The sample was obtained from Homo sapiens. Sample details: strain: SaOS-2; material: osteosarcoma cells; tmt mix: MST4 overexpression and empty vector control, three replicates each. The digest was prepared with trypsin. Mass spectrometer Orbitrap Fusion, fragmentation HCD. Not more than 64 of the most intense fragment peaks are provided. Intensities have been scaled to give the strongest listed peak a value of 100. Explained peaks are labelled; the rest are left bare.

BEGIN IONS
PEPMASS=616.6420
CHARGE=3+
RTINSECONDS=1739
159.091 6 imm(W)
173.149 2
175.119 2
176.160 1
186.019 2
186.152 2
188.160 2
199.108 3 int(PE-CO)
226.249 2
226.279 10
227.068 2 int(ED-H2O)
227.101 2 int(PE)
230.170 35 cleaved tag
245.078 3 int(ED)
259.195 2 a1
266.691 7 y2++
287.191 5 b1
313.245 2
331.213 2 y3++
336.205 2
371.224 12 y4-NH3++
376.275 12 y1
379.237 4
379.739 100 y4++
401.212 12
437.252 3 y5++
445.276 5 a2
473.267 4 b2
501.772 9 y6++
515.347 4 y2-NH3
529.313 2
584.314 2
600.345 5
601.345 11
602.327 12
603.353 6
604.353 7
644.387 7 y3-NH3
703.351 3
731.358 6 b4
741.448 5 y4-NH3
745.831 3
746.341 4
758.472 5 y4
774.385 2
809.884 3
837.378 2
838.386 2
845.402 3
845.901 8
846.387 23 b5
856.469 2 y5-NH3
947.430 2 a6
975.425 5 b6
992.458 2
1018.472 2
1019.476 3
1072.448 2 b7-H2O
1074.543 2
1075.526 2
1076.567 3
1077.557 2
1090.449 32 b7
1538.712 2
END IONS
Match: (+229.16)-GWEEDEDPERK(+229.16) 99%
Modifications: a TMT 6/10/11-plex tag on the N-terminus and a TMT 6/10/11-plex tag on K11
Intensity explained: 69%
Cleavages seen: 9 of 10
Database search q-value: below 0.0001
Protein's organism: Homo sapiens
Neutral mass: 1846.904 Da